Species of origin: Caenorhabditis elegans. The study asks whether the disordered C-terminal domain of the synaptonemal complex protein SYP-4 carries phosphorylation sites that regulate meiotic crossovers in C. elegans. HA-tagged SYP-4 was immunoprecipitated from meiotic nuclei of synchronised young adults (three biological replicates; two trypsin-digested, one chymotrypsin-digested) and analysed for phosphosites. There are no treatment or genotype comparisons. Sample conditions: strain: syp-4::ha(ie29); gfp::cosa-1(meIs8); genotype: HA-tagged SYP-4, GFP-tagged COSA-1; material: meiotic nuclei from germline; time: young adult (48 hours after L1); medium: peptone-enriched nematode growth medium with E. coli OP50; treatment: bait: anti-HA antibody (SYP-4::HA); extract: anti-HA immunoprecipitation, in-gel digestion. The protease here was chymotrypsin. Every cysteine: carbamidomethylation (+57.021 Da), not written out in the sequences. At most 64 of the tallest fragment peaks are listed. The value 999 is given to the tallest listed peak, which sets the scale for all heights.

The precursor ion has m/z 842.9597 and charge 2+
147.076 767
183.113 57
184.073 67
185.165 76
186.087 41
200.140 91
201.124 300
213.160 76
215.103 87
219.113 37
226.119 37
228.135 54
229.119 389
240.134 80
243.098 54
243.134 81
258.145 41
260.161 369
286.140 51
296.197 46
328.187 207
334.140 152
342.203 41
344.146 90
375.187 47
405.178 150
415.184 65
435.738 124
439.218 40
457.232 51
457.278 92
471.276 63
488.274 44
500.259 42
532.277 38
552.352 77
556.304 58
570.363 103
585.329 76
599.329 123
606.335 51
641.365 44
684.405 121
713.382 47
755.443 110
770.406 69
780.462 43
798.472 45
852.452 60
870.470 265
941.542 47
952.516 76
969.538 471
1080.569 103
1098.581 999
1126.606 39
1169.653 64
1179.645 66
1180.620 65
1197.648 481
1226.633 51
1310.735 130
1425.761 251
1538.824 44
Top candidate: AKEKLNADVEVIDLQ
Certainty: 99%
Competing matches: none
PTMs: none | Calculated monoisotopic mass: 1683.9043 Da | Precursor error: +0.3 ppm | Cleavages seen: 12 of 14 | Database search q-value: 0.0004 | From protein: 2-oxoisovalerate dehydrogenase subunit beta, mitochondrial (bckd-1b, Q93619) | Location: 265-279 | Organism: Caenorhabditis elegans | Residues the ladder does not order: A1-K2, E3-K4
Identified fragments:
147.076 767 y1
183.113 57 b2-NH3
184.073 67 ?
185.165 76 internal VI-CO
186.087 41 internal NA
200.140 91 b2
201.124 300 internal VE-CO
213.160 76 internal VI
215.103 87 internal DV
219.113 37 ?
226.119 37 ?
228.135 54 internal LN
229.119 389 internal VE
240.134 80 internal KE-H2O
243.098 54 ?
243.134 81 y2-NH3
258.145 41 internal KE
260.161 369 y2
286.140 51 internal ADV
296.197 46 ?
328.187 207 internal VEV
334.140 152 ?
342.203 41 internal EVI
344.146 90 internal DVE
375.187 47 y3
405.178 150 ?
415.184 65 internal ADVE
435.738 124 b8^2
439.218 40 ?
457.232 51 internal EVID
457.278 92 b4
471.276 63 ?
488.274 44 y4
500.259 42 ?
532.277 38 ?
552.352 77 b5-H2O
556.304 58 ?
570.363 103 b5
585.329 76 ?
599.329 123 b11^2
606.335 51 ?
641.365 44 ?
684.405 121 b6
713.382 47 b13^2
755.443 110 b7
770.406 69 ?
780.462 43 ?
798.472 45 ?
852.452 60 b8-H2O
870.470 265 b8
941.542 47 a9
952.516 76 b9-NH3
969.538 471 b9
1080.569 103 b10-H2O
1098.581 999 b10
1126.606 39 ?
1169.653 64 a11
1179.645 66 b11-H2O
1180.620 65 b11-NH3
1197.648 481 b11
1226.633 51 ?
1310.735 130 b12
1425.761 251 b13
1538.824 44 ?